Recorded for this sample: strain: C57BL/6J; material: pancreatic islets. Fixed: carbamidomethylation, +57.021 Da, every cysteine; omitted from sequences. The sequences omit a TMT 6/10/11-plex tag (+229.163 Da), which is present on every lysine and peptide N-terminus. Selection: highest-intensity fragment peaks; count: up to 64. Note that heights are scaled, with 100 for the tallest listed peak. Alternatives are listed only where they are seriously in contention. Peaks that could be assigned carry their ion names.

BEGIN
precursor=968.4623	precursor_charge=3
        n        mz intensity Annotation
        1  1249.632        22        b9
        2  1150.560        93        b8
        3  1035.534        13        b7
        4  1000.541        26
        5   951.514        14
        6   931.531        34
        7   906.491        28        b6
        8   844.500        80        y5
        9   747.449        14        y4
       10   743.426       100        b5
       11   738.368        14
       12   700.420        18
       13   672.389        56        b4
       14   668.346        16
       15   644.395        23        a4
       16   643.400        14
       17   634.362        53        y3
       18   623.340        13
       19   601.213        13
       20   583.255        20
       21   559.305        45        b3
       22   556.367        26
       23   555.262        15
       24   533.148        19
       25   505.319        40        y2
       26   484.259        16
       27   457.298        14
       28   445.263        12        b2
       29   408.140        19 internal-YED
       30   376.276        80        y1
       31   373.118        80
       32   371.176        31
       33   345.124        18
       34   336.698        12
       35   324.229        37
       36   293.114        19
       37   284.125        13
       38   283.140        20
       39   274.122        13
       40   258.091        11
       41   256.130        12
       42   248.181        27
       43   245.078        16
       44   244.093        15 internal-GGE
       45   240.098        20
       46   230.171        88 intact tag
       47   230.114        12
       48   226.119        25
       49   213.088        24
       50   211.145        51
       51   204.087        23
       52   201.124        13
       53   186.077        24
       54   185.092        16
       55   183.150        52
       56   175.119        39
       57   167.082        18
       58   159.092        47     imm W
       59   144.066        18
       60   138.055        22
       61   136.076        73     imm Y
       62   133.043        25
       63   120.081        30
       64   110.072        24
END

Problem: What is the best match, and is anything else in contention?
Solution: TNNIAYEDVVGGEDWS[Phospho]PIEEK, secure